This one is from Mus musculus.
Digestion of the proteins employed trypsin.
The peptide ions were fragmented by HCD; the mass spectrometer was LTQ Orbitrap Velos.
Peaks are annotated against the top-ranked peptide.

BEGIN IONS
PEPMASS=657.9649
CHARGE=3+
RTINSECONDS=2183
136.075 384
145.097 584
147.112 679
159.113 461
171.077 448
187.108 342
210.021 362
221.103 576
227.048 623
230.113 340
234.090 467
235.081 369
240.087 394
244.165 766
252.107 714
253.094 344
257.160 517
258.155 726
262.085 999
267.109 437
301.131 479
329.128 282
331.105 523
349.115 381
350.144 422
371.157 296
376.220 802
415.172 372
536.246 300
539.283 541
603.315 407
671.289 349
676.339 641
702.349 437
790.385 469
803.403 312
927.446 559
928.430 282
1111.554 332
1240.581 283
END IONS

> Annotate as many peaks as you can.
- 147.112: y1
- 376.220: y3
- 539.283: y4
- 676.339: y5
- 790.385: y6
- 927.446: y7
- 1111.554: y9
- 262.085: b2
- 349.115: b3
- 257.160: y2-H2O
- 331.105: b3-H2O
- 234.090: a2
- 415.172: internal NHY
- 136.075: immonium Y

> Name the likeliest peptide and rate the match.
TC(cam)SVM(ox)HEALHNHYTQK (high)

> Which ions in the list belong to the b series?
b2 and b3.